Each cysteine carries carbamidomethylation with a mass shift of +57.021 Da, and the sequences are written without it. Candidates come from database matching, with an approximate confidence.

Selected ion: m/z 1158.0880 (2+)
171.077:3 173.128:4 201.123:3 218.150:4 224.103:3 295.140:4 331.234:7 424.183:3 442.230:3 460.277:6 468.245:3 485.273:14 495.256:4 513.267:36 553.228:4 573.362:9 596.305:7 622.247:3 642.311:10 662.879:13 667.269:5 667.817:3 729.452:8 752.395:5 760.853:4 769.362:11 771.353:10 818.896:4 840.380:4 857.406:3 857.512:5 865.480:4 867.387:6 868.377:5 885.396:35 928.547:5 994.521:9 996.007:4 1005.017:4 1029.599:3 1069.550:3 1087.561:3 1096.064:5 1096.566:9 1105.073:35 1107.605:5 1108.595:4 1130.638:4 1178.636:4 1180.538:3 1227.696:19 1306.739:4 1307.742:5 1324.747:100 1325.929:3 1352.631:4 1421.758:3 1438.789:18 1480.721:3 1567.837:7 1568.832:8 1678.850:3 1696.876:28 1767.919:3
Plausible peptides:
- (ac)-TVSM(ox)AAEENPPTTAQGVLEIAK 0.90
Mods: acetylation on the N-terminus and oxidation on M4
Molecular formula: C98H163N25O37S
Calculated mass: 2314.1362 Da
Error: +10.9 ppm
Order not shown by the fragments: T1-A5, G16-V17, A21-K22
Peaks accounted for: 1324.747: y13 | 1696.876: y16 | 1227.696: y12 | 1438.789: y14 | 662.879: y13^2 | 573.362: y5 | 729.452: y7 | 1568.832: y15 13C | 1567.837: y15 | 331.234: y3 | 596.305: internal-PPTTAQ | 460.277: y4 | 1307.742: y13-H2O 13C | 857.512: y8 | 928.547: y9 | 218.150: y2 | 1306.739: y13-H2O | 1130.638: y11 | 468.245: internal-PPTTA | 1029.599: y10 | 201.123: y2-NH3 | 1767.919: y17 | 1421.758: y14-NH3

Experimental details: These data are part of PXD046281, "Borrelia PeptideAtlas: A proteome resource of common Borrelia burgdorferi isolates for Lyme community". Taxon: Borreliella burgdorferi.